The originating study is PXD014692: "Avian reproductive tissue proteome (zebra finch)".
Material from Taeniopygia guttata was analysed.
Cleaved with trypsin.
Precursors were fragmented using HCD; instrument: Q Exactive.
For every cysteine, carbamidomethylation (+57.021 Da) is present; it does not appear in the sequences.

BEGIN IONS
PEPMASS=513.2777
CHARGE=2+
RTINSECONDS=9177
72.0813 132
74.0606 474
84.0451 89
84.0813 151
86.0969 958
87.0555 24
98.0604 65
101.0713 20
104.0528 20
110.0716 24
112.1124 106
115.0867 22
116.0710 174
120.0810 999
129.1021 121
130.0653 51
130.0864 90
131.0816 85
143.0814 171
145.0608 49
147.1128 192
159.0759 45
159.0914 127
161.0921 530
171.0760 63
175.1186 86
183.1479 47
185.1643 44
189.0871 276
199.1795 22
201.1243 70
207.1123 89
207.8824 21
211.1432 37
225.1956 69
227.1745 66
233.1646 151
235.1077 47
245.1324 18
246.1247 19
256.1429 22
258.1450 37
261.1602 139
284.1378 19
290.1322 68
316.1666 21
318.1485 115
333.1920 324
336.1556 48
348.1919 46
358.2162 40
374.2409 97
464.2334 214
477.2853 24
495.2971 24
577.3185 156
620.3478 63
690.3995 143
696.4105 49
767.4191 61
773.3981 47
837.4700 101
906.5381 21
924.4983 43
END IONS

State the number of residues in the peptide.
8 residues.

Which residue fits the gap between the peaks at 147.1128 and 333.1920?
Measured gap 186.0792 versus residue mass 186.0793: a match to tryptophan (W).

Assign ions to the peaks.
147.1128: y1 | 333.1920: y2 | 464.2334: y3 | 577.3185: y4 | 690.3995: y5 | 837.4700: y6 | 924.4983: y7 | 189.0871: b2 | 336.1556: b3 | 129.1021: y1-H2O | 130.0864: y1-NH3 | 316.1666: y2-NH3 | 171.0760: b2-H2O | 318.1485: b3-H2O | 74.0606: a1 | 161.0921: a2 | 199.1795: LI-CO internal | 207.1123: SF-CO internal | 227.1745: LI internal | 233.1646: FL-CO internal | 235.1077: SF internal | 245.1324: IM internal | 261.1602: FL internal | 348.1919: SFL internal | 358.2162: LIM internal | 374.2409: FLI internal | 84.0813: Imm-K-NH3 | 86.0969: Imm-L/I | 104.0528: Imm-M | 120.0810: Imm-F | 159.0914: Imm-W

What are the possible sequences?
TSFLIMWK (0.99)

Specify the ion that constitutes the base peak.
m/z 120.0810 is Imm-F: the immonium ion of phenylalanine.

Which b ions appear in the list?
b2 and b3.

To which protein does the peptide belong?
Vacuolar protein-sorting-associated protein 25 (VPS25, A0A674GLY9), residues 161 to 168.